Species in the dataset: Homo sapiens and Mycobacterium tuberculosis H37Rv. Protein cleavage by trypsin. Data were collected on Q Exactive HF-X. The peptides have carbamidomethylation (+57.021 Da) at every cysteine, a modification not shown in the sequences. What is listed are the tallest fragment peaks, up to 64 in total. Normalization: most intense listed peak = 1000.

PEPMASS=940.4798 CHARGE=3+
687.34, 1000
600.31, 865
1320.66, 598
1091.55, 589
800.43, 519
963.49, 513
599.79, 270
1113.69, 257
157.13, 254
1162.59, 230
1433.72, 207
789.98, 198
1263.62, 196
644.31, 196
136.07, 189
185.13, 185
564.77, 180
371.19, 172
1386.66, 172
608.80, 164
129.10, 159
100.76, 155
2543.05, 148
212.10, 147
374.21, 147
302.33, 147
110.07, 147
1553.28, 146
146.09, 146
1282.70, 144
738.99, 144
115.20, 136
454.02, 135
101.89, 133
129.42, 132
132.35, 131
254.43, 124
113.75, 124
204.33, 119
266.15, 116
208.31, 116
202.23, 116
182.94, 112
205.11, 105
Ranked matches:
* AIADSGNSVTQTAAVIGTAQYLSPEQAR | probable
Monoisotopic mass: 2818.4097 Da
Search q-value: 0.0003
Protein match: Serine/threonine-protein kinase PknB (pknB, P9WI81)
Location: 162-189
Protein's organism: Mycobacterium tuberculosis
Order not shown by the fragments: A1-I2, A3-D4, S5-V15, P24-E25, Q26-R28
Assigned peaks: [(136.07, "imm(Y)"), (157.13, "a2"), (185.13, "b2"), (371.19, "b4"), (374.21, "y3"), (600.31, "y5"), (687.34, "y6"), (800.43, "y7"), (963.49, "y8"), (1091.55, "y9"), (1162.59, "y10"), (1263.62, "y11"), (1320.66, "y12"), (1433.72, "y13")]